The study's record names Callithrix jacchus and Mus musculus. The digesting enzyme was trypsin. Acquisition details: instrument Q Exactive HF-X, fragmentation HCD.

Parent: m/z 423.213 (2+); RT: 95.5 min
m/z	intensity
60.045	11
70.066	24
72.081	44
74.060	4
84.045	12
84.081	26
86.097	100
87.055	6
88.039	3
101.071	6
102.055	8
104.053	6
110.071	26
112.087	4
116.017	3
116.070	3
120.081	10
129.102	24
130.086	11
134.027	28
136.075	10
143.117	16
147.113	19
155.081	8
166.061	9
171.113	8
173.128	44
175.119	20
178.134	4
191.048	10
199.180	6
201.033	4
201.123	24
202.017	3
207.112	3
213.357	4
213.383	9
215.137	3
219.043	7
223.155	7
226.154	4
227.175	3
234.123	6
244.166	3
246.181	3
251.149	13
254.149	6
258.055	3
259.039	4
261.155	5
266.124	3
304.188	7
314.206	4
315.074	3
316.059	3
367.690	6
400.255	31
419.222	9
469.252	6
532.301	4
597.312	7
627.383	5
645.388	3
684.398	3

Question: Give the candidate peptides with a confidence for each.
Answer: {"C(cm)GGGLPGVK": "99%"}

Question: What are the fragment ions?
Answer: imm(P) (70.07) | imm(V) (72.08) | imm(K-NH3) (84.08) | imm(L/I) (86.10) | y1-H2O (129.10) | y1-NH3 (130.09) | a1 (134.03) | GL-CO internal (143.12) | y1 (147.11) | PG internal (155.08) | GL internal (171.11) | a2 (191.05) | b2-H2O (201.03) | b2 (219.04) | y2 (246.18) | PGV internal (254.15) | b3-H2O (258.06) | b4-H2O (315.07) | y4 (400.26) | y7 (627.38) | y8 (684.40)